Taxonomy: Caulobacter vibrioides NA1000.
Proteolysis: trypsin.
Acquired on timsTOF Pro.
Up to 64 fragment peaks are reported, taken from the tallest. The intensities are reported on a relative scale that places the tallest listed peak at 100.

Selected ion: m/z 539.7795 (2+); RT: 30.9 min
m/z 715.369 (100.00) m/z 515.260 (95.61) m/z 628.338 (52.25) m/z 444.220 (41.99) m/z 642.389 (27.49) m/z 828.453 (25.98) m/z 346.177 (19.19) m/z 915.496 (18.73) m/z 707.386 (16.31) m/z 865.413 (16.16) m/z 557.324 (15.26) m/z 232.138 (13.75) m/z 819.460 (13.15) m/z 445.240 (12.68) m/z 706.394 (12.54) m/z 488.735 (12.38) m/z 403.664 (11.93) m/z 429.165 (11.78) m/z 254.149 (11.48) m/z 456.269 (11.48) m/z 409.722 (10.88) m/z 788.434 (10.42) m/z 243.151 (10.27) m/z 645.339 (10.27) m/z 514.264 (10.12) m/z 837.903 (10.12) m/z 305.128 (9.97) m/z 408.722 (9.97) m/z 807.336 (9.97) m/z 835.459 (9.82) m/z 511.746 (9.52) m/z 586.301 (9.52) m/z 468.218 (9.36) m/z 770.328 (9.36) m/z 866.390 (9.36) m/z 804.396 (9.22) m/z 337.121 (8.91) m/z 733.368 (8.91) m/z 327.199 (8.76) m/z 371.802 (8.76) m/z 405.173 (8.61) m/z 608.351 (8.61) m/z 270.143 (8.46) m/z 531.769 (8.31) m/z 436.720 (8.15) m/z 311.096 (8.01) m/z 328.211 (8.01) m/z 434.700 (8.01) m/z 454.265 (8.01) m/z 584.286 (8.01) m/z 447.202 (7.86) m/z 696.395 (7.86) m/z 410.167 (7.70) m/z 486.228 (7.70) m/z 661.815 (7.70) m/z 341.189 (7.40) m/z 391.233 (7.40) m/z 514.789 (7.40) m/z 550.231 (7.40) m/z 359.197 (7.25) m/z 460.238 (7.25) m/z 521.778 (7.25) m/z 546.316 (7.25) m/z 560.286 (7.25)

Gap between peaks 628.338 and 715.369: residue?
Spacing 87.031 -> serine (S), residue mass 87.032.

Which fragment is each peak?
y2 +GR: 232.138
y4 +PD: 444.220
y5 +A: 515.260
y6 +L: 628.338
y7 +S: 715.369
y8 +L: 828.453
y9 +S: 915.496
b3-H2O: 346.177

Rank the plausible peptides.
YSLSLAPDGR - 0.99

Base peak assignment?
The signal at m/z 715.369 is annotated y7: the last 7 residues (SLAPDGR), charge 1+.